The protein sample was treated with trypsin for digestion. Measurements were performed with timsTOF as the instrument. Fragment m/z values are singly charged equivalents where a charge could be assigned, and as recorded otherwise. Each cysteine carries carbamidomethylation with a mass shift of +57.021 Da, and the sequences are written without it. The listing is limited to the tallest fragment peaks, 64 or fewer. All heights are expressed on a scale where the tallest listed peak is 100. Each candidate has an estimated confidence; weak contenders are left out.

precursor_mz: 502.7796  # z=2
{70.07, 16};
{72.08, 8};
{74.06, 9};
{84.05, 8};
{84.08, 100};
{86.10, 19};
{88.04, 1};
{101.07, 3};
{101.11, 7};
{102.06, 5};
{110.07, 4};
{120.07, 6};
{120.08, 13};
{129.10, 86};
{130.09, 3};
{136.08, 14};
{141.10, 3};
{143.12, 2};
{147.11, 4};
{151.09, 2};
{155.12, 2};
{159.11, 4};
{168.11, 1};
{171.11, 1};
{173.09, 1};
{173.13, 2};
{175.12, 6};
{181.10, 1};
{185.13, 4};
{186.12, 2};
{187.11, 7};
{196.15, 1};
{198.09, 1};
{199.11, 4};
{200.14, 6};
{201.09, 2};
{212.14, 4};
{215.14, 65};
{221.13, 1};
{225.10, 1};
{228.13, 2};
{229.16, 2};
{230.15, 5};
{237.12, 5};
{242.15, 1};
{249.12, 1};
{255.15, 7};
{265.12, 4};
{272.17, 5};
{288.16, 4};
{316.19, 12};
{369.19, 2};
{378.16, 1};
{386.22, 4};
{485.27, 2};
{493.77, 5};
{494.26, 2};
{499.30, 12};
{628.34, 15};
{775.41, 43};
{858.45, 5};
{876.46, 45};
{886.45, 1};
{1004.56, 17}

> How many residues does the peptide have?
8 residues long.

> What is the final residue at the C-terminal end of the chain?
That is arginine (R).

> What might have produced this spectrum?
KTFEINPR - near certain

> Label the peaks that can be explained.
[(175.12, "y1"), (272.17, "y2"), (386.22, "y3"), (499.30, "y4"), (628.34, "y5"), (775.41, "y6"), (876.46, "y7"), (230.15, "b2"), (255.15, "y2-NH3"), (369.19, "y3-NH3"), (858.45, "y7-H2O"), (212.14, "b2-H2O"), (101.11, "a1"), (493.77, "precursor-H2O^2"), (494.26, "precursor-NH3^2"), (1004.56, "precursor"), (378.16, "internal TFE"), (70.07, "immonium P"), (74.06, "immonium T"), (84.05, "immonium E-H2O"), (84.08, "immonium K-NH3"), (86.10, "immonium L/I"), (102.06, "immonium E"), (120.08, "immonium F")]

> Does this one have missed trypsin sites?
1 found, after K1.

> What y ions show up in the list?
y1, y2, y3, y4, y5, y6 and y7.